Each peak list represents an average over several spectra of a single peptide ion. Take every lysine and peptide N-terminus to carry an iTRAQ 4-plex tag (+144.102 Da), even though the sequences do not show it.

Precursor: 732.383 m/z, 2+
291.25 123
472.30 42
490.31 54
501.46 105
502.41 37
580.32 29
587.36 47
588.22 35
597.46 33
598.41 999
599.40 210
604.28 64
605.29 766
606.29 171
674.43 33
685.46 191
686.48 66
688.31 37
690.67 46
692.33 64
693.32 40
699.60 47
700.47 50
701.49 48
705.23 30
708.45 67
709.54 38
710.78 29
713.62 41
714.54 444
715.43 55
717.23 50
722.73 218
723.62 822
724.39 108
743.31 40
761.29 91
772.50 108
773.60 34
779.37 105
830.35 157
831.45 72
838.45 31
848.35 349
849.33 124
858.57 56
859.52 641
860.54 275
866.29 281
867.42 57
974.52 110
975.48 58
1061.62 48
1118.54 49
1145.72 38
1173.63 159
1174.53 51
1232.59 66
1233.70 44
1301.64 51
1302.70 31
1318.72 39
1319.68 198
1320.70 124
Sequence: SNGSDSSSPPIK
Chance of being right: 0.99
Theoretical neutral mass: 1462.7507 Da | Explained intensity: 72% | Residues the ladder does not order: P10-I11
Assigned peaks: 291.25 y1 | 472.30 b4-H2O | 490.31 b4 | 501.46 y3 | 502.41 y3 M+1 | 587.36 b5-H2O | 598.41 y4 | 599.40 y4 M+1 | 605.29 b5 | 606.29 b5 M+1 | 674.43 b6-H2O | 685.46 y5 | 686.48 y5 M+1 | 692.33 b6 | 723.62 precursor-H2O++ | 761.29 b7-H2O | 772.50 y6 | 773.60 y6 M+1 | 779.37 b7 | 838.45 a8 | 848.35 b8-H2O | 859.52 y7 | 860.54 y7 M+1 | 866.29 b8 | 867.42 b8 M+1 | 974.52 y8 | 975.48 y8 M+1 | 1061.62 y9 | 1118.54 y10 | 1173.63 b11 | 1174.53 b11 M+1 | 1232.59 y11 | 1233.70 y11 M+1

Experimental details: Taxon: Arabidopsis thaliana. Method used for fragmentation: CID. Fragment masses are of low resolution, good to about 0.5 m/z.